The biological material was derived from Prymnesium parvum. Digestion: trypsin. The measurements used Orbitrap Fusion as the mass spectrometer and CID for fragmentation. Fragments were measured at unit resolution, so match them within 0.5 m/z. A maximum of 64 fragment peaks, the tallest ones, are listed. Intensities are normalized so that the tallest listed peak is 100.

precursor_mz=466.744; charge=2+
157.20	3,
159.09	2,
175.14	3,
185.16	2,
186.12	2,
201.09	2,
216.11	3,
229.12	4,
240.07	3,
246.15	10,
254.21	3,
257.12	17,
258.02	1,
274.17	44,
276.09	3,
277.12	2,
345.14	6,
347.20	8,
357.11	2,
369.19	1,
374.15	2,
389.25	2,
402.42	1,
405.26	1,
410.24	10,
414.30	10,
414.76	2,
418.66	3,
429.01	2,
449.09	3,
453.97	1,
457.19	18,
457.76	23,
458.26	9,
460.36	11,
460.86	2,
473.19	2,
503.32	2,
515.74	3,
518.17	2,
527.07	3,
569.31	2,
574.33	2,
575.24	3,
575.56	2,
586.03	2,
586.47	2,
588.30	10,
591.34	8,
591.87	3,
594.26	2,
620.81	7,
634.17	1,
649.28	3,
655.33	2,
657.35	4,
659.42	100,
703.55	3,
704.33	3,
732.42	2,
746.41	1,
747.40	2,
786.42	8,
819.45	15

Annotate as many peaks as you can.
y2 +EK (276.09), y3 +A (347.20), y4 +L (460.36), y5 +Q (588.30), y6 +A (659.42), y7 +C(+57.02) (819.45), y7++ (410.24), b2 +LC(+57.02) (274.17), b3 +A (345.14), b4 +Q (473.19), b6 +LA (657.35), b7 +E (786.42), b2-NH3 (257.12), b5-NH3 (569.31), a2 (246.15), precursor-H2O++ (457.76)

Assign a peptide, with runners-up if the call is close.
1) LC(+57.02)AQLAEK (high, 99%)

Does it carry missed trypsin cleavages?
It has none.